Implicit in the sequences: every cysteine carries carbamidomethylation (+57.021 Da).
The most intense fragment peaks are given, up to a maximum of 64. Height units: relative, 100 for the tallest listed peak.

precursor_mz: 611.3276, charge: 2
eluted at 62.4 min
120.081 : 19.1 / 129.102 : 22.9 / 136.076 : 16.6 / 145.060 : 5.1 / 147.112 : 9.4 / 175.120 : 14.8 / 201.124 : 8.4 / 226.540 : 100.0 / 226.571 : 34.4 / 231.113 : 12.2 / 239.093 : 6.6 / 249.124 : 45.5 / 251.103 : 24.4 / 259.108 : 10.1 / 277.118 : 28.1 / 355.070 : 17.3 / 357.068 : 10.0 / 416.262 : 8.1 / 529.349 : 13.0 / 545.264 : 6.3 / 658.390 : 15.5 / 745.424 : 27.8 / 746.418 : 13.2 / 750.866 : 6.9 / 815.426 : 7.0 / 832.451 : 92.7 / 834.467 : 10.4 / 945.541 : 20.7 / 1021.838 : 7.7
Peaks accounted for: {"120.081": "immonium F", "175.120": "y1", "201.124": "internal IS", "249.124": "a2", "259.108": "b2-H2O", "277.118": "b2", "416.262": "y3", "529.349": "y4", "658.390": "y5", "745.424": "y6", "815.426": "y7-NH3", "832.451": "y7", "945.541": "y8"}
ID: EFISSELQIR [very high, 99%]
Molecular formula: C54H88N14O18
Theoretical neutral mass: 1220.6401 Da
Mass error: +0.4 ppm
Backbone bonds with an ion: 7 of 9
Source protein: L-aminoadipate-semialdehyde dehydrogenase (FOMPIDRAFT_1166520, S8FG71)
Neutral mass: 1220.641 Da
Order taken from the database: E1-F2, Q8-I9

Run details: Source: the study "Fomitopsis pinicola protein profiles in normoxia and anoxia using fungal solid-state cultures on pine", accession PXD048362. The biological source of the sample is Fomitopsis pinicola. enzyme=trypsin. Spectrometer: Orbitrap Exploris 480.